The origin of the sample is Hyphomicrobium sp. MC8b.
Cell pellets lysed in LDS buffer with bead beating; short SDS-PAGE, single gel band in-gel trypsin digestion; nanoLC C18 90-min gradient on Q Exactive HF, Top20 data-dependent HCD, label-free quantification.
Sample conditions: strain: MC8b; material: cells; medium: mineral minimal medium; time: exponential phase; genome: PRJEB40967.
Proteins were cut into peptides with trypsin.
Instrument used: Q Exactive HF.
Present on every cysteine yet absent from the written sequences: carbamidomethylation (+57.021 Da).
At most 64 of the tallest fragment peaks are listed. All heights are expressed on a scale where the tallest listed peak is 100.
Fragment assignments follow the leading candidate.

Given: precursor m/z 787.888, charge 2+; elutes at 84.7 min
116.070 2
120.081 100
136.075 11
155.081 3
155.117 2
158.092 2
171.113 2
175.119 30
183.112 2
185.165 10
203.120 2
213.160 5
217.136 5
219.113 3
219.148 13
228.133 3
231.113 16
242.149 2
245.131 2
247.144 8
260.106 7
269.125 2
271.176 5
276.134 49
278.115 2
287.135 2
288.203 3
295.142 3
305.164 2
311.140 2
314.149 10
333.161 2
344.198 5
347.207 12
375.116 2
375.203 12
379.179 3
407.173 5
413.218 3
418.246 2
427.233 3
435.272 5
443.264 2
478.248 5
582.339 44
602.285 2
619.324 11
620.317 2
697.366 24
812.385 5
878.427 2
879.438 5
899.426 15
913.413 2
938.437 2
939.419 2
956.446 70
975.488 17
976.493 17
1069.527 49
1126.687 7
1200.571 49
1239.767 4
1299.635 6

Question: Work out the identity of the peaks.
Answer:
mz,ion
120.081,imm F
158.092,y1-NH3
171.113,int. LG
175.119,y1
217.136,int. ML-CO
219.113,int. AF
219.148,int. FV-CO
245.131,int. ML
247.144,int. FV
271.176,y2-NH3
276.134,b3
288.203,y2
295.142,int. FF
344.198,int. VML
347.207,a4
375.116,int. GSDD
375.203,b4
418.246,y3-NH3
435.272,y3
582.339,y4
619.324,b6
697.366,y5
812.385,y6
899.426,y7
938.437,y8-H2O
939.419,y8-NH3
956.446,y8
1069.527,y9
1200.571,y10
1299.635,y11

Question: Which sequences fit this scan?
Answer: GAFVMLGSDDFFLR (prob. 99%)

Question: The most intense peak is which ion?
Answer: The peak at m/z 120.081 is the ion imm F, which here means the immonium ion of phenylalanine.

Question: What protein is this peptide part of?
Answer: Formylmethanofuran dehydrogenase, subunit A (SAMN04488557_3754, A0A1I7NVB7, Hyphomicrobium facile), residues 141 to 154.

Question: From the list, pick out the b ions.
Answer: b3, b4 and b6.